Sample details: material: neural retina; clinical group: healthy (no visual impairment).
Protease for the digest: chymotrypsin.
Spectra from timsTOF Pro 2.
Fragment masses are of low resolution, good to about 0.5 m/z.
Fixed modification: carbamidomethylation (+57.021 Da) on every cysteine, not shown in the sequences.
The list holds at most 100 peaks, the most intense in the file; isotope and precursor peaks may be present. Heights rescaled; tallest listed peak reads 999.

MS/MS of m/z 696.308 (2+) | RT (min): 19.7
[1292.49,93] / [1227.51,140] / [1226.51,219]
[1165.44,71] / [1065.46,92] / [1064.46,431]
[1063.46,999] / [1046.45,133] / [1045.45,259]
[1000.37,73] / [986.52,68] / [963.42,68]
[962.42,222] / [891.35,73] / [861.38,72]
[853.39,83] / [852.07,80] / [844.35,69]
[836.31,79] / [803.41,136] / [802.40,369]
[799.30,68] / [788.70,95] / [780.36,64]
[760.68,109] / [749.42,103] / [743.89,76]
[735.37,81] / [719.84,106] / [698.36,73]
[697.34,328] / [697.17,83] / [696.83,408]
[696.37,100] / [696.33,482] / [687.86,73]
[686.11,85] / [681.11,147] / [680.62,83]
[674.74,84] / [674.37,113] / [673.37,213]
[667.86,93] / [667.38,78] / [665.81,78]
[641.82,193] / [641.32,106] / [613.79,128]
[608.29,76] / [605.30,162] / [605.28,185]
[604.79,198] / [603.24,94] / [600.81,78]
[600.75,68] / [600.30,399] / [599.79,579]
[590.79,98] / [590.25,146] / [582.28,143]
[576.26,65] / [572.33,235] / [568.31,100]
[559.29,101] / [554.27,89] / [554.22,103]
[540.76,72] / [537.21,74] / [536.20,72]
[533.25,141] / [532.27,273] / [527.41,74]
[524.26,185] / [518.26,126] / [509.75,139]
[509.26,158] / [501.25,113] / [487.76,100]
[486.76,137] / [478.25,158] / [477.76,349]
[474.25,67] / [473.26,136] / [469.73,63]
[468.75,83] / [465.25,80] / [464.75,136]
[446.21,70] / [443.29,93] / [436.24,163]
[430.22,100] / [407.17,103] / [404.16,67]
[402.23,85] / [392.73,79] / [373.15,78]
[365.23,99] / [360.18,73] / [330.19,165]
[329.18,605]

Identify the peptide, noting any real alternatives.
1. VKSQETECTYF, 0.99

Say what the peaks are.
329.18  y2+
430.22  y3+
443.29  b4+
554.22  b5-H2O+
572.33  b5+
590.25  y4+
673.37  b6+
674.37  b6+ isotope
802.40  b7+
803.41  b7+ isotope
962.42  b8+
963.42  b8+ isotope
1045.45  b9-H2O+
1063.46  b9+
1064.46  b9+ isotope
1226.51  b10+
1227.51  b10+ isotope
1292.49  y10+

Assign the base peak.
The peak at m/z 1063.46 is assigned to b9+, which represents the first 9 residues (VKSQETECT), charge 1+.

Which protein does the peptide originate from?
Malate dehydrogenase, mitochondrial (MDH2, P40926), residues 278 to 288.

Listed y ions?
y2, y3, y4 and y10.